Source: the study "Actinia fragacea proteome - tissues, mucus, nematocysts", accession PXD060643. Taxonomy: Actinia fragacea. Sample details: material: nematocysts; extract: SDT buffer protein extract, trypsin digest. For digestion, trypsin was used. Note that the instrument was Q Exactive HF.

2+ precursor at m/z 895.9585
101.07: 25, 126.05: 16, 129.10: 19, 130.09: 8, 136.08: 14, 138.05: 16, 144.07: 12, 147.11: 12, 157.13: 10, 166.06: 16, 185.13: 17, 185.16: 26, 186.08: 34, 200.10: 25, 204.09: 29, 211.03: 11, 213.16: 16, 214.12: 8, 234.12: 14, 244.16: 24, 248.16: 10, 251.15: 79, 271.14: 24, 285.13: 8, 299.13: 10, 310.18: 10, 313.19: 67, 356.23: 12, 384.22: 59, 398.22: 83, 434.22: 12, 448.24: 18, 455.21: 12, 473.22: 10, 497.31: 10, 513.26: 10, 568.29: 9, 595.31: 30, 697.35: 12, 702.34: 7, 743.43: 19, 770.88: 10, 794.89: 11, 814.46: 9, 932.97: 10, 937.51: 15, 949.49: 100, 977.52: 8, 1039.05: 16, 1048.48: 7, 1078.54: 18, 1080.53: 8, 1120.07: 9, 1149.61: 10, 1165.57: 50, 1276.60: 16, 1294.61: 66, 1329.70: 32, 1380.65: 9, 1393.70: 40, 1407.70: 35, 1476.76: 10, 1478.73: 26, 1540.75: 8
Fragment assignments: 147.11 is y1 +K | 434.22 is y4 +SAE | 743.43 is y7 +PVI | 814.46 is y8 +A | 977.52 is y9 +Y | 1149.61 is y11 +AT | 1393.70 is y13 +PM[Oxidation] | 697.35 is y13²⁺ | 1540.75 is y14 +F | 770.88 is y14²⁺ | 251.15 is b2 +IH | 398.22 is b3 +F | 1048.48 is b9 | 129.10 is y1-H2O | 130.09 is y1-NH3 | 1329.70 is y13-CH4SO | 1476.76 is y14-CH4SO | 136.08 is Imm-Y
Possible identities:
  IHFPM[Oxidation]ATYAPVISAEK: very strong
Error: -2.7 ppm
Cleavages seen: 8 of 15
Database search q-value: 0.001
Source protein: Tubulin alpha chain (LOC116294080, A0A6P8HPB0)
Neutral mass: 1789.902 Da
Residues whose order the peaks leave open: I1-H2, P4-M5, A6-T7, P10-I12, S13-E15